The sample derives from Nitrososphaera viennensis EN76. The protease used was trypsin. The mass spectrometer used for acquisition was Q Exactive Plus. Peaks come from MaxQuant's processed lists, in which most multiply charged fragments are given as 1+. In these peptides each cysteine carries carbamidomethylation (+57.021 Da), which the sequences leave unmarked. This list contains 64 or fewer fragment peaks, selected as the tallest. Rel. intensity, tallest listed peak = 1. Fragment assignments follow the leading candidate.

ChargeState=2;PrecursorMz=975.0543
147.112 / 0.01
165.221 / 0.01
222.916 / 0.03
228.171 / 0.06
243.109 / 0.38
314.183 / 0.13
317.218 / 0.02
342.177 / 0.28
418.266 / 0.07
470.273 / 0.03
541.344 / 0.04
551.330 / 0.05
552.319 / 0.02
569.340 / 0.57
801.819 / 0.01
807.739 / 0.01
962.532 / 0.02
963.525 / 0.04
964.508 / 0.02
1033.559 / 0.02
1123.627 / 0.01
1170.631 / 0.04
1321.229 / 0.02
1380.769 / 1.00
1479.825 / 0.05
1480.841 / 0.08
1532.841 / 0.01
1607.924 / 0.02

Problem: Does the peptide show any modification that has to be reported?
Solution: Negative.

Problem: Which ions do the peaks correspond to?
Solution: 147.112 y1 +K; 317.218 y3 +GL; 418.266 y4 +T; 962.532 y9; 1170.631 y11 +HA; 1380.769 y13 +PI; 1479.825 y14 +V; 1607.924 y15 +K; 243.109 b3 +GGQ; 342.177 b4 +V; 470.273 b5 +K; 569.340 b6 +V; 551.330 b6-H2O; 552.319 b6-NH3; 314.183 a4; 541.344 a6; 228.171 VK internal

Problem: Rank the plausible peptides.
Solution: GGQVKVPIHASNVMITGLK
Probability correct: 99%

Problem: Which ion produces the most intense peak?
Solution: The annotation at m/z 1380.769 is y13, which stands for the last 13 residues (PIHASNVMITGLK), charge 1+.

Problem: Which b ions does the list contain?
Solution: b3, b4, b5 and b6.